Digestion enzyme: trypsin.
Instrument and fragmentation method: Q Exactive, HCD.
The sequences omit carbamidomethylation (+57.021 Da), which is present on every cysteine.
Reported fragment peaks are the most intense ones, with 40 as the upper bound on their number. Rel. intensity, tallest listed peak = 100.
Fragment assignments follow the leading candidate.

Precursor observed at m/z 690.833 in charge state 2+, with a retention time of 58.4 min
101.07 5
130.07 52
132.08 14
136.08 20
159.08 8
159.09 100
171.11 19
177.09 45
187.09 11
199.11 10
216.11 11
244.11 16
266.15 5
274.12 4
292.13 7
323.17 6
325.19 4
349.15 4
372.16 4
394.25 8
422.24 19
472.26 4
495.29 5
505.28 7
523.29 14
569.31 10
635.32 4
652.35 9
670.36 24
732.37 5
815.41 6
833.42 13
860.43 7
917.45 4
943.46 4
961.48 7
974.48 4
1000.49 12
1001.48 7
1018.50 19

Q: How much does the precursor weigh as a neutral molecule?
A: Take the m/z, subtract 1.00728, multiply what remains by 2, and you get 1379.651 Da.

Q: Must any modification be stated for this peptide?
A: No modifications to list.

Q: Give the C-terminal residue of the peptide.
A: A, that is, alanine.

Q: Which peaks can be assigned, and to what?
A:
177.09,y2
199.11,b2
523.29,b6
670.36,b7
833.42,b8
961.48,b9
1018.50,b10
159.08,y2-18
505.28,b6-18
652.35,b7-18
815.41,b8-18
943.46,b9-18
1000.49,b10-18
1001.48,b10-17
171.11,a2
495.29,a6
216.11,internal-GW-28
244.11,internal-GW
266.15,internal-PPA
274.12,internal-WS
292.13,internal-YQ
323.17,internal-PPAG
325.19,internal-PAGV
349.15,internal-YQG
372.16,internal-QGW
422.24,internal-PPAGV
472.26,internal-PAGVF
569.31,internal-PPAGVF
635.32,internal-PAGVFY
101.07,Imm-Q
136.08,Imm-Y
159.09,Imm-W

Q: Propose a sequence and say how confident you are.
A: {"TPPAGVFYQGWSA": "almost certain"}

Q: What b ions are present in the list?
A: b2, b6, b7, b8, b9 and b10.

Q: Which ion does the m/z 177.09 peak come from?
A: m/z 177.09, ion y2, the last 2 residues (SA), charge 1+.

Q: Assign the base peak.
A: m/z 159.09 is Imm-W: the immonium ion of tryptophan.